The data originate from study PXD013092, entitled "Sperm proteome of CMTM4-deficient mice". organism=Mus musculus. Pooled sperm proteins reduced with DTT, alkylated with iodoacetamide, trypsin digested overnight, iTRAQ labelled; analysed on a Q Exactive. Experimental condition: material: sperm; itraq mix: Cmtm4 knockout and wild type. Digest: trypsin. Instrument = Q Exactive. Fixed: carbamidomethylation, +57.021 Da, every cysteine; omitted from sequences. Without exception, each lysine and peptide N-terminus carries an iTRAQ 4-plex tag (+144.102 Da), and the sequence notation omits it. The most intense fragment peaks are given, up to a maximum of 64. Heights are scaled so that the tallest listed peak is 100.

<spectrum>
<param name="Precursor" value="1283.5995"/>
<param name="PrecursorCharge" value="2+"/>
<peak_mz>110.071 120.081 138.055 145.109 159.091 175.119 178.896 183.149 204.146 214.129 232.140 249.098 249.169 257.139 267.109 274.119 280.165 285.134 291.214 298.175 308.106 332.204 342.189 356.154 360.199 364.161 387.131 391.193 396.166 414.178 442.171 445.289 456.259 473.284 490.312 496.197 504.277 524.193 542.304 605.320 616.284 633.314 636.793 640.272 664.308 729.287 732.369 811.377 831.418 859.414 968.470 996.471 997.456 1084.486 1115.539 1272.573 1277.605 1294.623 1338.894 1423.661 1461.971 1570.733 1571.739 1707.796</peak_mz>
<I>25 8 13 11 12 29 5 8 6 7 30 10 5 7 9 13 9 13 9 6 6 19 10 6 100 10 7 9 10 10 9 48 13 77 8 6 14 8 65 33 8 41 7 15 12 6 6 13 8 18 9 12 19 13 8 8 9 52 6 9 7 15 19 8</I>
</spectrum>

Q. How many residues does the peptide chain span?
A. 19 residues.

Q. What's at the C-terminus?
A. Arginine, i.e. R.

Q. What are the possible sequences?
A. SQLCPEHFEPLSWFCLSER 0.99

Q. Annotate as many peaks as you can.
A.
m/z 360.199: b2
m/z 473.284: b3
m/z 1294.623: y10
m/z 445.289: a3
m/z 633.314: b4
m/z 605.320: a4
m/z 232.140: b1
m/z 175.119: y1
m/z 110.071: imm H
m/z 997.456: y7
m/z 332.204: a2
m/z 1571.739: y12 M+1
m/z 859.414: b6
m/z 1570.733: y12
m/z 640.272: int PEHFE
m/z 504.277: y4
m/z 1084.486: y8
m/z 811.377: y6
m/z 274.119: int SW
m/z 456.259: b3-17
m/z 285.134: int HF
m/z 664.308: y5
m/z 159.091: imm W
m/z 996.471: b7
m/z 145.109: whole tag
m/z 396.166: int EHF-18
m/z 414.178: int EHF
m/z 364.161: int PEH
m/z 342.189: b2-18
m/z 249.098: int EH-18
m/z 1423.661: y11
m/z 267.109: int EH
m/z 391.193: y3
m/z 968.470: a7
m/z 1277.605: y10-17
m/z 280.165: int PLS-18
m/z 1272.573: b9
m/z 1707.796: y13
m/z 616.284: b4-17
m/z 831.418: a6
m/z 524.193: int CPEH
m/z 120.081: imm F
m/z 636.793: b9^2+
m/z 257.139: int HF-28
m/z 387.131: int CPE
m/z 204.146: a1
m/z 308.106: int FC
m/z 298.175: int PLS

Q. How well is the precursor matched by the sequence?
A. The m/z should be 1283.6024 in theory, so the error is -2.3 ppm.

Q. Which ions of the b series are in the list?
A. b1, b2, b3, b4, b6, b7 and b9.

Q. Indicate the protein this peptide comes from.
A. B box and SPRY domain-containing protein (Bspry, Q80YW5), residues 67 to 85.

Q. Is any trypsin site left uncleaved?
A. None were missed.